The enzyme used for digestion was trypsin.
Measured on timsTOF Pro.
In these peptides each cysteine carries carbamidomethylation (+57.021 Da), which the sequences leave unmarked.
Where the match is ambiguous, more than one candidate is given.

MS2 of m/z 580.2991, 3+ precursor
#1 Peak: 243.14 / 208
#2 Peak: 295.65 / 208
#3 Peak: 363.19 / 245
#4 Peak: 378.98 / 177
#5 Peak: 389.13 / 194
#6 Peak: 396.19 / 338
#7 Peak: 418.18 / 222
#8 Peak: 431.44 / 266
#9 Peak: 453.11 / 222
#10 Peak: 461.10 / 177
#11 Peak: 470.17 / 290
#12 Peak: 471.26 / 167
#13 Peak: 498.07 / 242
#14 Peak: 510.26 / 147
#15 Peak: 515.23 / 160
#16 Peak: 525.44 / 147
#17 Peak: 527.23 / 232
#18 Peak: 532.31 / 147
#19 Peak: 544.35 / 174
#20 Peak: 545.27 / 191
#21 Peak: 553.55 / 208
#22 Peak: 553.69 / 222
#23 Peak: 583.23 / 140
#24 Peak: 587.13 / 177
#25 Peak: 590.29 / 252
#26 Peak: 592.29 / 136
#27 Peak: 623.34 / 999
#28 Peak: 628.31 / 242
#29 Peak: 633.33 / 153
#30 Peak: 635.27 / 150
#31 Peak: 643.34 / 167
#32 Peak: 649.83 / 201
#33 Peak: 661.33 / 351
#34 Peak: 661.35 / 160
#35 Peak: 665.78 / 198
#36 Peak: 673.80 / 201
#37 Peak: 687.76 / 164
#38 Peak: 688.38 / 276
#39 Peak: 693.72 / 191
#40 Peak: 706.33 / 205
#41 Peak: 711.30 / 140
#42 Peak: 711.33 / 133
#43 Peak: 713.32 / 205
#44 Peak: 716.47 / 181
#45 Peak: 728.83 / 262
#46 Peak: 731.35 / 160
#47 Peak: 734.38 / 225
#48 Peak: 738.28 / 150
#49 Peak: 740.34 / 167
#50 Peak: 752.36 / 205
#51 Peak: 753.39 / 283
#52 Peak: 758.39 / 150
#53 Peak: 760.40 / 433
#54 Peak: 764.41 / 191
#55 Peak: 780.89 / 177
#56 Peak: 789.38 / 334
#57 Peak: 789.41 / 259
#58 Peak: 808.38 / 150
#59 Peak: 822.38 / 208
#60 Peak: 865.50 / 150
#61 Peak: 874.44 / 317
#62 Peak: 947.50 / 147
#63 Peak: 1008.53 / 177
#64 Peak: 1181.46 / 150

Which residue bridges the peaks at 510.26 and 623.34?
The two peaks differ by 113.08; this matches leucine or isoleucine (L/I), residue mass 113.08.

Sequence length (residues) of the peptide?
Number of residues: 15.

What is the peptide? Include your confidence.
#1 KGQFEAVNLEIFESK: highly likely, 90%

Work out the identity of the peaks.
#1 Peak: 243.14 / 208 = ?
#2 Peak: 295.65 / 208 = b5++
#3 Peak: 363.19 / 245 = y3
#4 Peak: 378.98 / 177 = ?
#5 Peak: 389.13 / 194 = ?
#6 Peak: 396.19 / 338 = ?
#7 Peak: 418.18 / 222 = ?
#8 Peak: 431.44 / 266 = ?
#9 Peak: 453.11 / 222 = ?
#10 Peak: 461.10 / 177 = ?
#11 Peak: 470.17 / 290 = ?
#12 Peak: 471.26 / 167 = ?
#13 Peak: 498.07 / 242 = ?
#14 Peak: 510.26 / 147 = y4
#15 Peak: 515.23 / 160 = ?
#16 Peak: 525.44 / 147 = ?
#17 Peak: 527.23 / 232 = ?
#18 Peak: 532.31 / 147 = ?
#19 Peak: 544.35 / 174 = ?
#20 Peak: 545.27 / 191 = ?
#21 Peak: 553.55 / 208 = ?
#22 Peak: 553.69 / 222 = ?
#23 Peak: 583.23 / 140 = ?
#24 Peak: 587.13 / 177 = ?
#25 Peak: 590.29 / 252 = b5
#26 Peak: 592.29 / 136 = ?
#27 Peak: 623.34 / 999 = y5
#28 Peak: 628.31 / 242 = ?
#29 Peak: 633.33 / 153 = a6
#30 Peak: 635.27 / 150 = ?
#31 Peak: 643.34 / 167 = ?
#32 Peak: 649.83 / 201 = ?
#33 Peak: 661.33 / 351 = b6
#34 Peak: 661.35 / 160 = ?
#35 Peak: 665.78 / 198 = ?
#36 Peak: 673.80 / 201 = ?
#37 Peak: 687.76 / 164 = ?
#38 Peak: 688.38 / 276 = ?
#39 Peak: 693.72 / 191 = ?
#40 Peak: 706.33 / 205 = ?
#41 Peak: 711.30 / 140 = ?
#42 Peak: 711.33 / 133 = ?
#43 Peak: 713.32 / 205 = ?
#44 Peak: 716.47 / 181 = ?
#45 Peak: 728.83 / 262 = ?
#46 Peak: 731.35 / 160 = ?
#47 Peak: 734.38 / 225 = y6-H2O
#48 Peak: 738.28 / 150 = ?
#49 Peak: 740.34 / 167 = ?
#50 Peak: 752.36 / 205 = ?
#51 Peak: 753.39 / 283 = b13++
#52 Peak: 758.39 / 150 = ?
#53 Peak: 760.40 / 433 = b7
#54 Peak: 764.41 / 191 = ?
#55 Peak: 780.89 / 177 = ?
#56 Peak: 789.38 / 334 = ?
#57 Peak: 789.41 / 259 = ?
#58 Peak: 808.38 / 150 = ?
#59 Peak: 822.38 / 208 = ?
#60 Peak: 865.50 / 150 = ?
#61 Peak: 874.44 / 317 = b8
#62 Peak: 947.50 / 147 = ?
#63 Peak: 1008.53 / 177 = ?
#64 Peak: 1181.46 / 150 = ?

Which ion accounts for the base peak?
At m/z 623.34: y5, corresponding to the last 5 residues (IFESK), charge 1+.

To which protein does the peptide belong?
Complement system-related protein C4b (A0A5Q2UCV4, Cyprinus carpio), residues 89 to 103 (not unique: other genes encoding it, 3).